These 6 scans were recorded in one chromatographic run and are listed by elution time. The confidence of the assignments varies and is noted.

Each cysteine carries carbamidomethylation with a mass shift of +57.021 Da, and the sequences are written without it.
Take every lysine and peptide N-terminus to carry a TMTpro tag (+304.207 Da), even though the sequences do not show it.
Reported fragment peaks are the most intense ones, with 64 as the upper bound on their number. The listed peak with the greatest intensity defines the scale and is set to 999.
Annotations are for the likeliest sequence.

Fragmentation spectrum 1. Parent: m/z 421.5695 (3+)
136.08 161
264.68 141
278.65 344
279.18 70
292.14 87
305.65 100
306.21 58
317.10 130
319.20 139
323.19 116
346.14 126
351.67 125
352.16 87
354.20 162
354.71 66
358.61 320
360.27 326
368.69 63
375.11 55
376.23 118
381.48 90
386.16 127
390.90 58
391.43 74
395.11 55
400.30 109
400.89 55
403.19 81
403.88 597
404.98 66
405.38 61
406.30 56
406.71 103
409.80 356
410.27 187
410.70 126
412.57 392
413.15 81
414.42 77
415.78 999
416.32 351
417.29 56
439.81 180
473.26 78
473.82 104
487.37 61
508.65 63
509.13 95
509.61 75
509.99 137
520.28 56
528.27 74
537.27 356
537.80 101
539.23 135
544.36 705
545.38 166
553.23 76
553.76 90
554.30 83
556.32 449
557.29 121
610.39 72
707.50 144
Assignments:
- y3 +AAR, 317.10
- y4 +V, 416.32
- y5 +Q, 544.36
- y6 +Y, 707.50
- y6++, 354.20
- b2 +NH, 556.32
- b2++, 278.65
- b3++ +Y, 360.27
- b5++ +QV, 473.82
- b2-NH3, 539.23
- a1, 391.43
- a2, 528.27
- precursor-H2O+++, 415.78
- imm(Y), 136.08
- y4 isotope, 417.29
- y5 isotope, 545.38
- b2 isotope, 557.29
Assignment: NHYQVAAR (fairly confident)
Elemental formula: C49[13C]7H88N16[15N]2O15
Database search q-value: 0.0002
Order not shown by the fragments: N1-H2, A6-R8

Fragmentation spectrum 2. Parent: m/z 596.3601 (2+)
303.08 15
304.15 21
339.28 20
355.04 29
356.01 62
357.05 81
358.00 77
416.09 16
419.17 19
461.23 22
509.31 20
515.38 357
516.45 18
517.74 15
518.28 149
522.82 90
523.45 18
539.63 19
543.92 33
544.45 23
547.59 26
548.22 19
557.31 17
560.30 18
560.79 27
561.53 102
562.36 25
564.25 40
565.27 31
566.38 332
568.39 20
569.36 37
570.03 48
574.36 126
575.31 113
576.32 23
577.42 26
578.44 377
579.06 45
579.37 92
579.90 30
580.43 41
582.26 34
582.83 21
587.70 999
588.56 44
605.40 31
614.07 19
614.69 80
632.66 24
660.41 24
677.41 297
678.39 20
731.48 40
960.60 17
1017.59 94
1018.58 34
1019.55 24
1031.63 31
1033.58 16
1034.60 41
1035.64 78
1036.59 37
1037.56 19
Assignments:
- y5, 515.38
- y7 +TD, 731.48
- b1 +R, 461.23
- b3 +TD, 677.41
- b7, 1017.59
- b2-H2O, 544.45
- b3-NH3, 660.41
- precursor-H2O++, 587.70
- y5 isotope, 516.45
- b3 isotope, 678.39
- b7 isotope, 1018.58
Assignment: RTDVIAGR (leaning); RTDVLAGR (doubtful)
I/L variants: identical fragment masses.

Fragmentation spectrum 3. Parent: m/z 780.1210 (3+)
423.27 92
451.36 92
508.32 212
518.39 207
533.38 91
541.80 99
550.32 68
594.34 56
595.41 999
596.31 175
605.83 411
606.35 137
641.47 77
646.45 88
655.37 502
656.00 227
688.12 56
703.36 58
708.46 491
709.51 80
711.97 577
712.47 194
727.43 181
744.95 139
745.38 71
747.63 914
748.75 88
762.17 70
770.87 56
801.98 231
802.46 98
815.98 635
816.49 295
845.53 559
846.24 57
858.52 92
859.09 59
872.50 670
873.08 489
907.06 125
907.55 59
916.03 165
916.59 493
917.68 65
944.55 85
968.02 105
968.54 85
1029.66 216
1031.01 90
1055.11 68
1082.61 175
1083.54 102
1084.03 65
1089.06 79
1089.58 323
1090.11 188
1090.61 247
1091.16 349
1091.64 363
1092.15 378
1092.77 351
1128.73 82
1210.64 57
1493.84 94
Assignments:
- y1 +K, 451.36
- y2 +G, 508.32
- y3 +S, 595.41
- y4 +I, 708.46
- y5 +H, 845.53
- y5++, 423.27
- y6 +A, 916.59
- y7 +L, 1029.66
- y8 +V, 1128.73
- y15++, 968.02
- b2 +VE, 533.38
- b3 +L, 646.45
- b7, 1082.61
- b7++, 541.80
- b8 +Q, 1210.64
- b8++, 605.83
- b9++ +V, 655.37
- b10++ +L, 711.97
- b11 +A, 1493.84
- b11++, 747.63
- b12++ +H, 815.98
- b13++ +I, 872.50
- b14++ +S, 916.03
- b15++ +G, 944.55
- b14-H2O++, 907.06
- y3 isotope, 596.31
- y4 isotope, 709.51
- y6 isotope, 917.68
- b7 isotope, 1083.54
Assignment: VELQNGHQVLAHISGK (confident)
Elemental formula: C91[13C]14H174N26[15N]4O29
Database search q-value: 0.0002
Order not shown by the fragments: Q4-H7

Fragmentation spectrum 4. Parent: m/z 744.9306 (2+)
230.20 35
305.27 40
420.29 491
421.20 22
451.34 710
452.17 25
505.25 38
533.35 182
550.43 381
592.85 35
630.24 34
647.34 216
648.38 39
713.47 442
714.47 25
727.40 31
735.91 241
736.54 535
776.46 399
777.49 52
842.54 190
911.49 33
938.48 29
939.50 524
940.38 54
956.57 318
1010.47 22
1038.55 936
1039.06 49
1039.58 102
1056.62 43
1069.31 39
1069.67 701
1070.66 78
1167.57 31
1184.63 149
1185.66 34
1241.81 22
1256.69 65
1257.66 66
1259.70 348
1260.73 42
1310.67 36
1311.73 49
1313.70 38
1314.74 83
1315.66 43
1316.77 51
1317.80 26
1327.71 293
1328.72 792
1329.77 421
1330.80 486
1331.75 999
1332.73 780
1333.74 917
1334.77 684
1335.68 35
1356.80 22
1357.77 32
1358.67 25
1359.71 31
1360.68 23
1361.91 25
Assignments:
- y1 +K, 451.34
- y2 +V, 550.43
- y3 +Y, 713.47
- y4 +E, 842.54
- y5 +N, 956.57
- y6 +L, 1069.67
- b1 +D, 420.29
- b2 +L, 533.35
- b3 +N, 647.34
- b4 +E, 776.46
- b5 +Y, 939.50
- b6 +V, 1038.55
- y5-H2O, 938.48
- b3-NH3, 630.24
- a5, 911.49
- precursor-H2O++, 735.91
- b1 isotope, 421.20
- y1 isotope, 452.17
- b3 isotope, 648.38
- y3 isotope, 714.47
- b4 isotope, 777.49
- b5 isotope, 940.38
- y6 isotope, 1070.66
Assignment: DLNEYVK (confident)
Elemental formula: C55[13C]14H111N11[15N]4O20
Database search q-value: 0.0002
Order not shown by the fragments: none

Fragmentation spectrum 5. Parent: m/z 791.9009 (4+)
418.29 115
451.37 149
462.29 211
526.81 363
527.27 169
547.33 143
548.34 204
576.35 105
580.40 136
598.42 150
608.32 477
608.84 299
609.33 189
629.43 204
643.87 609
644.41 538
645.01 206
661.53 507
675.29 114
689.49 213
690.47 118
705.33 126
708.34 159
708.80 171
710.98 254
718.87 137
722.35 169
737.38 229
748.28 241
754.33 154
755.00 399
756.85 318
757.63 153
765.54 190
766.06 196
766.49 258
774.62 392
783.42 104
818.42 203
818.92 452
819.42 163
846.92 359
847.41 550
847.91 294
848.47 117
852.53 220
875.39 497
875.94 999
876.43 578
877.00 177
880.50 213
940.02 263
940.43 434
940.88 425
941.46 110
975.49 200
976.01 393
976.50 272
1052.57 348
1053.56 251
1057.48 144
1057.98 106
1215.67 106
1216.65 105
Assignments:
- y13++, 754.33
- y15++ +GA, 818.92
- y16++ +G, 847.41
- y17++ +G, 875.94
- y18++ +E, 940.43
- y19++ +A, 975.49
- y20++ +Y, 1057.48
- y20+++, 705.33
- y21+++ +E, 748.28
- b3 +AAE, 576.35
- b4 +L, 689.49
- b5 +Y, 852.53
- b7 +AE, 1052.57
- b8 +Y, 1215.67
- a3, 548.34
- b4 isotope, 690.47
- b7 isotope, 1053.56
Assignment: AAELYAEYAEGGGADQDFSGIVTTLRR (fairly confident)
Elemental formula: C132[13C]7H215N35[15N]2O47
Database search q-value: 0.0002
Order not shown by the fragments: A1-E3, G13-A14, D15-R27

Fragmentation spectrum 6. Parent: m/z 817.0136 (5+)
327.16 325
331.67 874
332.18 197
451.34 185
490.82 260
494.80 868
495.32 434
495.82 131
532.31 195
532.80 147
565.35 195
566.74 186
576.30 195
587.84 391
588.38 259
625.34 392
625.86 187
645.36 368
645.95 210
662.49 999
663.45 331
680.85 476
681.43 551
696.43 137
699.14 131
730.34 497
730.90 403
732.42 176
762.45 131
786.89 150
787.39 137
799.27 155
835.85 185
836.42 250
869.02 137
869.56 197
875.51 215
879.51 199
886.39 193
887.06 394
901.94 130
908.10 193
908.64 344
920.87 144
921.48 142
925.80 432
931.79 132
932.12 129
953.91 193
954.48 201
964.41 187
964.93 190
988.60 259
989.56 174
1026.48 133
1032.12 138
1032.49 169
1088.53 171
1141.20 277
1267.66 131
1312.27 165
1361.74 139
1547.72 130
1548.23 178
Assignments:
- y1 +K, 451.34
- y2 +N, 565.35
- y3 +P, 662.49
- y3++, 331.67
- y7, 988.60
- y7++, 494.80
- y8++ +W, 587.84
- y10++ +AD, 680.85
- y11++ +V, 730.34
- y14++ +YNL, 925.80
- b5, 732.42
- b6 +F, 879.51
- b10, 1267.66
- b19++, 1088.53
- b27++, 1547.72
- y9++ or y3-NH3, 645.36
- y3 isotope, 663.45
- y7 isotope, 989.56
Assignment: LDAAGFTTSVQQFTSSGATGYNLVADWPGGDPNK (fairly confident)
Elemental formula: C169[13C]14H276N42[15N]4O59
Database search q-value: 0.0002
Order not shown by the fragments: L1-G5, T7-V10, Q11-T19, Y21-L23, A25-D26, P28-D31

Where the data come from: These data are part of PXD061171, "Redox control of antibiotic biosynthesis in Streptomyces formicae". Sample organism: Streptomyces formicae. Recorded for this sample: material: whole-cell biomass; medium: SFM agar; time: 5 days growth. Digested with trypsin. Instrument: Orbitrap Eclipse, CID. MS2 resolution: low (0.5 m/z tolerance).